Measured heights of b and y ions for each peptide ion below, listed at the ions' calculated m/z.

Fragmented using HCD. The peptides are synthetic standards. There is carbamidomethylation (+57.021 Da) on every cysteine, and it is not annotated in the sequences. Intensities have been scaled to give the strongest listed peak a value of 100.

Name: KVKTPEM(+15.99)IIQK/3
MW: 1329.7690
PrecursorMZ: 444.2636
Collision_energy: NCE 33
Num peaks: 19
147.113 100 y1
228.171 48 b2
275.171 38 y2
356.266 10 b3
388.255 57 y3
415.726 24 b7++
437.739 24 y7++
472.268 33 b8++
501.340 43 y4
552.310 24 y9++
592.839 10 b10++
601.844 14 y10++
648.375 29 y5
683.409 10 b6
777.417 14 y6
830.444 19 b7
874.470 62 y7
943.528 14 b8
975.518 38 y8

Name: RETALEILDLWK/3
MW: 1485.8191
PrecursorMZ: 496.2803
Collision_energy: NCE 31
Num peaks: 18
147.113 8 y1
286.164 1 b5++
333.192 27 y2
337.697 4 y5++
350.685 2 b6++
387.199 6 b3
394.239 3 y6++
407.227 1 b7++
446.276 17 y3
458.236 78 b4
561.303 46 y4
571.320 63 b5
674.387 62 y5
700.362 100 b6
787.471 31 y6
813.446 21 b7
916.514 14 y7
1041.557 2 b9

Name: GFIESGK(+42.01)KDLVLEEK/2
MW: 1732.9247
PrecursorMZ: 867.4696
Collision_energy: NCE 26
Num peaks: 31
147.113 52 y1
205.097 32 b2
276.155 95 y2
318.181 61 b3
405.198 45 y3
447.224 9 b4
518.282 92 y4
534.256 7 b5
559.298 10 b10++
608.832 19 b11++
617.350 11 y5
644.361 100 y11++
665.374 6 b12++
708.883 92 y12++
730.435 42 y6
761.383 24 b7
765.425 98 y13++
794.417 9 b14++
838.959 19 y14++
845.461 43 y7
973.556 48 y8
1004.505 41 b9
1117.589 48 b10
1143.662 11 y9
1200.683 51 y10
1216.657 81 b11
1287.715 84 y11
1329.741 53 b12
1416.758 50 y12
1458.784 64 b13
1587.826 35 b14

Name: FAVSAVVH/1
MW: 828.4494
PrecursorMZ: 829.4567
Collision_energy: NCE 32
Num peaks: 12
156.077 87 y1
219.113 23 b2
255.145 83 y2
318.181 22 b3
354.214 28 y3
405.213 17 b4
425.251 13 y4
476.250 100 b5
512.283 32 y5
575.319 67 b6
611.351 7 y6
674.387 11 b7

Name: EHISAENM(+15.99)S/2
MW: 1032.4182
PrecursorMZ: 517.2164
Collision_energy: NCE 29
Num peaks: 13
106.050 5 y1
253.085 25 y2
267.109 63 b2
334.156 5 b6++
367.128 10 y3
380.193 41 b3
391.177 22 b7++
464.695 27 b8++
467.225 17 b4
538.262 18 b5
667.305 46 b6
781.348 100 b7
928.383 5 b8

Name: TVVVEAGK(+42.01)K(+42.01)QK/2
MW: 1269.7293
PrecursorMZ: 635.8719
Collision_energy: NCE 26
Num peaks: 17
147.113 13 y1
201.123 95 b2
300.192 83 b3
399.260 24 b4
436.745 5 y7++
445.277 39 y3
486.280 14 y8++
528.303 14 b5
535.814 27 y9++
599.340 7 b6
615.382 13 y4
672.404 76 y5
743.441 87 y6
826.467 5 b8
872.484 100 y7
971.552 88 y8
1070.620 58 y9

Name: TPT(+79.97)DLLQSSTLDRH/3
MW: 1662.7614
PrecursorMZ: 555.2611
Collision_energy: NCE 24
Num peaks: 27
156.077 20 y1
156.593 12 y2++
199.108 34 b2
270.648 8 y4++
312.178 12 y2
321.172 18 y5++
364.688 30 y6++
380.122 8 b3
408.204 34 y7++
427.205 46 y3
472.233 20 y8++
495.149 18 b4
528.775 26 y9++
540.289 66 y4
585.317 24 y10++
608.233 54 b5
641.337 80 y5
642.831 30 y11++
721.317 56 b6
728.369 44 y6
733.338 22 y12++
754.853 20 b13++
781.864 12 y13++
815.401 100 y7
849.375 26 b7
936.407 6 b8
943.459 10 y8

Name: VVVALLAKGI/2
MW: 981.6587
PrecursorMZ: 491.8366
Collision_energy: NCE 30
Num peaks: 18
132.102 4 y1
189.123 6 y2
199.144 100 b2
298.213 37 b3
307.715 5 y6++
317.218 35 y3
369.250 29 b4
388.255 32 y4
392.768 5 y8++
482.334 5 b5
501.340 30 y5
595.418 2 b6
614.424 37 y6
666.455 1 b7
685.461 47 y7
784.529 68 y8
851.571 2 b9
883.598 6 y9

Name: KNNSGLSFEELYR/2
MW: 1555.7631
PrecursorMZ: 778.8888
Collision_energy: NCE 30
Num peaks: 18
175.119 22 y1
243.145 12 b2
338.182 16 y2
357.188 32 b3
444.220 21 b4
451.266 19 y3
501.242 6 b5
580.309 24 y4
614.326 18 b6
701.358 4 b7
709.352 21 y5
856.420 28 y6
943.452 90 y7
1056.536 24 y8
1106.511 3 b10
1113.557 55 y9
1200.589 100 y10
1314.632 38 y11